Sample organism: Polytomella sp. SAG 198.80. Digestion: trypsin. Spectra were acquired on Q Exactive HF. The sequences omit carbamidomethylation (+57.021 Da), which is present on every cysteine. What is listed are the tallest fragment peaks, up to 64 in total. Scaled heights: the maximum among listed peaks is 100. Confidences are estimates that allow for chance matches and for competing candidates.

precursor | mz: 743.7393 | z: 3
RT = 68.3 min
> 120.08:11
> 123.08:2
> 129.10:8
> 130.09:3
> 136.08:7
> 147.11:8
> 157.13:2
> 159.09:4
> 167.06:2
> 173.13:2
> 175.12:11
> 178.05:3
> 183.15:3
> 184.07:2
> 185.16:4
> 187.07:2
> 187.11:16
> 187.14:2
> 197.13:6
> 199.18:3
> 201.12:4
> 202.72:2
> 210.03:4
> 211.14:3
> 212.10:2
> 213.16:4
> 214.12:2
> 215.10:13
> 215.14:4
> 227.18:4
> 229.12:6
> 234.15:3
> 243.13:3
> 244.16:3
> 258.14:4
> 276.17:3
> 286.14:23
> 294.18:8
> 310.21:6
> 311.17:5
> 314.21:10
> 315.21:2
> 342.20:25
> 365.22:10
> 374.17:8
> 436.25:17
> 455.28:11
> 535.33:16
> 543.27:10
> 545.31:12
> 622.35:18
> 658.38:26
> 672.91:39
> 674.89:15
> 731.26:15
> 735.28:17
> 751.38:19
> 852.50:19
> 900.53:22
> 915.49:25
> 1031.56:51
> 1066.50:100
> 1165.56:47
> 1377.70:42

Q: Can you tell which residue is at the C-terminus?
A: K = lysine.

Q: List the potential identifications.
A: DVALGSPVLVLVEDAESVAAFK (firm)

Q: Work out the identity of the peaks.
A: 147.11 y1, 294.18 y2, 365.22 y3, 436.25 y4, 535.33 y5, 622.35 y6, 1066.50 y10, 1165.56 y11, 1377.70 y13, 215.10 b2, 286.14 b3, 543.27 b6, 852.50 b9, 129.10 y1-H2O, 130.09 y1-NH3, 276.17 y2-H2O, 187.11 a2, 258.14 a3, 185.16 int VL-CO, 187.07 int DA, 197.13 int PV, 201.12 int VE-CO, 213.16 int VL, 229.12 int VE, 310.21 int PVL, 342.20 int LVE, 120.08 immonium F

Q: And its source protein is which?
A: Acetyltransferase component of pyruvate dehydrogenase complex (PPAR00522_LOCUS18700, A0A7S0YMC2, Polytomella parva), residues 112 to 133.